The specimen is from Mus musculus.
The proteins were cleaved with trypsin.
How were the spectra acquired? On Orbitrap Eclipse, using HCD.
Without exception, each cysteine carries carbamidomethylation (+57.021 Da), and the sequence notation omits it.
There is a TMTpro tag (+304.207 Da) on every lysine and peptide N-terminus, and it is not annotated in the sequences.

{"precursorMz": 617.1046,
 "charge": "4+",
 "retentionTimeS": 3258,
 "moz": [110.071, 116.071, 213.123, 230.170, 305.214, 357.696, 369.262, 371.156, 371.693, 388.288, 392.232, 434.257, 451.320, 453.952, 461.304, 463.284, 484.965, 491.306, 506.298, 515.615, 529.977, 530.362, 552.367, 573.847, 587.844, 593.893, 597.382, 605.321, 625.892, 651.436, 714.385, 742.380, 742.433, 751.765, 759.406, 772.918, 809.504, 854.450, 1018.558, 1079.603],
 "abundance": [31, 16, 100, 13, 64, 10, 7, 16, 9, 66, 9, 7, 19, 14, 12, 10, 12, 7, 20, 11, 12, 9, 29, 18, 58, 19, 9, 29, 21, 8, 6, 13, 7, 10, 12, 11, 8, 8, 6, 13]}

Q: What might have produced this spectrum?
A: EGNHKPGTDYLKPP, 99%

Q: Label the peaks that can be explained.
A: 116.071 [y1], 213.123 [y2], 434.257 [b1], 605.321 [b3], 742.380 [b4], 371.693 [b4^2], 587.844 [b5^2], 392.232 [b5^3], 772.918 [b9^2], 515.615 [b9^3], 854.450 [b10^2], 751.765 [b12^3], 463.284 [a2], 714.385 [a4], 371.156 [internal PGTD], 530.362 [internal KP], 110.071 [Imm-H], 305.214 [intact tag]